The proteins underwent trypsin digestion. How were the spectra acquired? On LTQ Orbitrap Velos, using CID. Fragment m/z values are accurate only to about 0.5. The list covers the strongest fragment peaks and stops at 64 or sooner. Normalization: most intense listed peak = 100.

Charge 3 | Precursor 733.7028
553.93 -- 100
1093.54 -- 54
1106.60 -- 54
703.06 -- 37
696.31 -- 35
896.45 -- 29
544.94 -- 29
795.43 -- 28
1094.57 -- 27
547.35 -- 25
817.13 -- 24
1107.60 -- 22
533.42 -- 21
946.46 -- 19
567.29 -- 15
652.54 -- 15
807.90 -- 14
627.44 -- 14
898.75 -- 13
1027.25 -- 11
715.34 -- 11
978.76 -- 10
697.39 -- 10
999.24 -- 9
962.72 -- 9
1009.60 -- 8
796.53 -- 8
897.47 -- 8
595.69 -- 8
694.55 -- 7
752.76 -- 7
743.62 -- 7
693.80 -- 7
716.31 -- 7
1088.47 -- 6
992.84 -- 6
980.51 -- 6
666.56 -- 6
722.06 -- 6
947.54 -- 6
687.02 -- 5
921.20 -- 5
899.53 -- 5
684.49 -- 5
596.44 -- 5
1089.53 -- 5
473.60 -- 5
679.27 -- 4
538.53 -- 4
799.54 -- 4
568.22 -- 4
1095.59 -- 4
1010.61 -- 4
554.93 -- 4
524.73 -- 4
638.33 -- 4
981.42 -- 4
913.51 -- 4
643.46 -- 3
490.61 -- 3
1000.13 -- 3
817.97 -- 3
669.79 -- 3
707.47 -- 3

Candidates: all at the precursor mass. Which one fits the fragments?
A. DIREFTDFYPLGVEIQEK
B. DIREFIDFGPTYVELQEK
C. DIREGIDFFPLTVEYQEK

C
Count of matched b and y ions: 3 for A, 9 for B and 22 for C.

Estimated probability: 99%
Assignments: 544.94: y9-H2O++ | 547.35: b9++ | 553.93: y9++ | 567.29: y4 | 568.22: y4 isotope | 627.44: y10++ | 652.54: b11++ | 679.27: y5-NH3 | 684.49: b6 | 696.31: y5 | 697.39: y5 isotope | 703.06: b12++ | 795.43: y6 | 796.53: y6 isotope | 799.54: b7 | 807.90: b14-H2O++ | 817.13: b14++ | 896.45: y7 | 897.47: y7 isotope | 898.75: b15++ | 946.46: b8 | 947.54: b8 isotope | 962.72: b16++ | 1009.60: y8 | 1010.61: y8 isotope | 1027.25: b17++ | 1093.54: b9 | 1094.57: b9 isotope | 1106.60: y9 | 1107.60: y9 isotope